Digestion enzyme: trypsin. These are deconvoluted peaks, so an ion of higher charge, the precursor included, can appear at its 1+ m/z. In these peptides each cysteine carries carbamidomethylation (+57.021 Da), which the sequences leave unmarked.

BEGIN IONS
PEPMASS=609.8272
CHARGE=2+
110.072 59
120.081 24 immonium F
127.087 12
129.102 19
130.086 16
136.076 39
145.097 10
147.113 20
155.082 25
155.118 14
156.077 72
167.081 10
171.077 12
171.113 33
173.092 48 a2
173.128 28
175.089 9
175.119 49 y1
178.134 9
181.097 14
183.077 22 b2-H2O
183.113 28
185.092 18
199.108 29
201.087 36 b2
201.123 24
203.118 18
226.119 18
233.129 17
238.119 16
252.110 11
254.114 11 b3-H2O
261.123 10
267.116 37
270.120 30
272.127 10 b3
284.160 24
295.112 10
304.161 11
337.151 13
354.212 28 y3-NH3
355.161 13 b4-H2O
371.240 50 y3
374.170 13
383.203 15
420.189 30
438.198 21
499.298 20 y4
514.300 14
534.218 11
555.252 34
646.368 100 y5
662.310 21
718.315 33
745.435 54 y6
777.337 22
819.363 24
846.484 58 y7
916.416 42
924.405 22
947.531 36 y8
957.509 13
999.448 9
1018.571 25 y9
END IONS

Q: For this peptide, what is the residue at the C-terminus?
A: R = arginine.

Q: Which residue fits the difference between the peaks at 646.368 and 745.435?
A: Spacing 99.067 -> valine (V), residue mass 99.068.

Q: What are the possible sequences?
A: {"EAATTVFQPVR": "99%"}

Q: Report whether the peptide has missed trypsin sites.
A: No site was missed.